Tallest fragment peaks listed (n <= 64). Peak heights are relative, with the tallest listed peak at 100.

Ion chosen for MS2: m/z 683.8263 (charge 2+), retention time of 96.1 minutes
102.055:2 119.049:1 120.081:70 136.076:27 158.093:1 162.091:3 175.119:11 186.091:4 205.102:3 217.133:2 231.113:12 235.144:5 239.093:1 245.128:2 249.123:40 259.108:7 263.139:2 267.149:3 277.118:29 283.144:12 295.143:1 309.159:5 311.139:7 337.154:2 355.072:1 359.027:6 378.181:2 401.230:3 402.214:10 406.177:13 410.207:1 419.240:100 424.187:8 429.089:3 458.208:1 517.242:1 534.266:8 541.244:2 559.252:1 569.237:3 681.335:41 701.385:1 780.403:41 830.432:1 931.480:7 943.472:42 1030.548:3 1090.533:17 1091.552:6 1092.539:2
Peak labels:
* 175.119 = y1
* 419.240 = y3
* 534.266 = y4
* 681.335 = y5
* 780.403 = y6
* 943.472 = y7
* 1090.533 = y8
* 277.118 = b2
* 424.187 = b3
* 158.093 = y1-NH3
* 401.230 = y3-H2O
* 402.214 = y3-NH3
* 517.242 = y4-NH3
* 259.108 = b2-H2O
* 406.177 = b3-H2O
* 569.237 = b4-H2O
* 102.055 = a1
* 249.123 = a2
* 217.133 = internal PF-CO
* 235.144 = internal YV-CO
* 245.128 = internal PF
* 263.139 = internal YV
* 267.149 = internal FF-CO
* 283.144 = internal FY-CO
* 295.143 = internal FF
* 311.139 = internal FY
* 410.207 = internal FYV
* 458.208 = internal FFY
* 120.081 = Imm-F
* 136.076 = Imm-Y
Peptide candidates:
  EFFYVFDPFR (99%)
Modifications: none | Molecular formula: C70H87N13O16 | Calculated mass: 1365.6394 Da | Taxon: Drosophila melanogaster | Residues the ladder does not order: E1-F2, P8-F9

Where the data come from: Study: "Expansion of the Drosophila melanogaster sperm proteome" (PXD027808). Species sampled: Drosophila melanogaster. Conditions of this sample: strain: w1118; material: sperm from seminal vesicles; time: 7 days old; medium: cornmeal medium. For digestion, trypsin was used. Spectra were acquired on Q Exactive.